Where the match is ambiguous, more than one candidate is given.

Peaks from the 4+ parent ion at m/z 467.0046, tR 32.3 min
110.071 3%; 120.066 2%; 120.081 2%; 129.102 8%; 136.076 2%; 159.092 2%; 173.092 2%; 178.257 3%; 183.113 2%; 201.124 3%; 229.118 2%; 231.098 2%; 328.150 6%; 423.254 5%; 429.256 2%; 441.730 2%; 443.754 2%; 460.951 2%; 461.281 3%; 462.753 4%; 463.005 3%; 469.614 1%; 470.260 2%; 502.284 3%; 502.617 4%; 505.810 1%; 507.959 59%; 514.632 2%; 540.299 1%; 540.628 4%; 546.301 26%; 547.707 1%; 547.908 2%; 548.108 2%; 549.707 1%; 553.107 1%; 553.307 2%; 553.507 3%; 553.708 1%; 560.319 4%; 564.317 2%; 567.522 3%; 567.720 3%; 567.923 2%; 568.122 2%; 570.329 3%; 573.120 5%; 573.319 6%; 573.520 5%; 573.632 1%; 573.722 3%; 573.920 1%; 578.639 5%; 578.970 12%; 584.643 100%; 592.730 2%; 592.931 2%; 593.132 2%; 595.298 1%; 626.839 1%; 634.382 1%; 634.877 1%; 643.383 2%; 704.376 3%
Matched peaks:
231.098 y2 +PD
328.150 y3 +P
441.730 y7++
626.839 y10++ +KIE
470.260 y11+++ +R
507.959 y12+++ +I
546.301 y13+++ +D
584.643 y14+++ +D
229.118 b2 +LD
570.329 b9++
201.124 a2
462.753 p-NH3++++
463.005 p-NH3++++ isotope
Suggested sequence: LDDIRKIERNRQPPD
Conf.: 98%
Modifications: none | Calculated mass: 1863.9915 Da | Error: -1.2 ppm | Measured neutral mass: 1863.989 Da

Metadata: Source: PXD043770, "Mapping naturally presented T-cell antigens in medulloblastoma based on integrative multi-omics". The sample originates from Homo sapiens. Tissue lysed in CHAPS buffer; HLA-I (W6/32) and HLA-II (Tü39/L243) immunoaffinity purification, TFA elution, ultrafiltration; some ZipTip C18 desalted, others direct injection; label-free DDA on Orbitrap Fusion Lumos. Experimental condition: material: brain tumor tissue; clinical group: medulloblastoma; extract: HLA class II immunoprecipitation (Tü39 and L243). Protease digestion: not performed. How were the spectra acquired? On Orbitrap Fusion Lumos, using HCD.